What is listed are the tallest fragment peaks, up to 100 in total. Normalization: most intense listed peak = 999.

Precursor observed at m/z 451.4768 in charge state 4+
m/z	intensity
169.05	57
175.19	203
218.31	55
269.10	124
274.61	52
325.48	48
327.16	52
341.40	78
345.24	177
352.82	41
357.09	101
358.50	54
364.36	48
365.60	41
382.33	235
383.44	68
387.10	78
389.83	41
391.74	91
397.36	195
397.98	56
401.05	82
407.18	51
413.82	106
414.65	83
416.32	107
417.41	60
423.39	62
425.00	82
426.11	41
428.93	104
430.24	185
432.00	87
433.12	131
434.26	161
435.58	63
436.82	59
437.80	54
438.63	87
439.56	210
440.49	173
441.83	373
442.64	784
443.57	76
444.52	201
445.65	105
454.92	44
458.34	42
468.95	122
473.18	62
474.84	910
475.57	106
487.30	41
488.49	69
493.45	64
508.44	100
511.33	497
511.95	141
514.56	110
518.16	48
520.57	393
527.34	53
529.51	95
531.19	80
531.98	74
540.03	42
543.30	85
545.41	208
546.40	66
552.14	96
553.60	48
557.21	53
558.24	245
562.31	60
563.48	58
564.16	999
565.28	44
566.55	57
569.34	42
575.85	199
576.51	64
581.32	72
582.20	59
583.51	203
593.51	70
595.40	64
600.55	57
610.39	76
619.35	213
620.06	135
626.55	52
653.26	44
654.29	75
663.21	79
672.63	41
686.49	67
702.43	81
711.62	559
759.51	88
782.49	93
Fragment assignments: 175.19 y1, 345.24 y3, 508.44 y4, 511.33 y8++, 575.85 y9++, 442.64 y11+++, 711.62 y12++, 474.84 y12+++, 520.57 y13+++, 564.16 y14+++, 382.33 b3, 782.49 b7, 391.74 b7++, 619.35 y10++ or y5-H2O, 383.44 b3 iso1
Sequence: LMHPSSEIDREYAVR [very high, 99%]
Modifications: none
Molecular formula: C77H123N23O25S
Precursor mass error: -0.0 ppm
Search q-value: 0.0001
Neutral mass: 1801.878 Da
Residues the ladder does not order: I8-E11, A13-V14

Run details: The study covers Bathymodiolus thermophilus and Bathymodiolus azoricus. Sample conditions: material: gill tissue. The proteins had been digested by trypsin. Fragment m/z values are accurate only to about 0.5.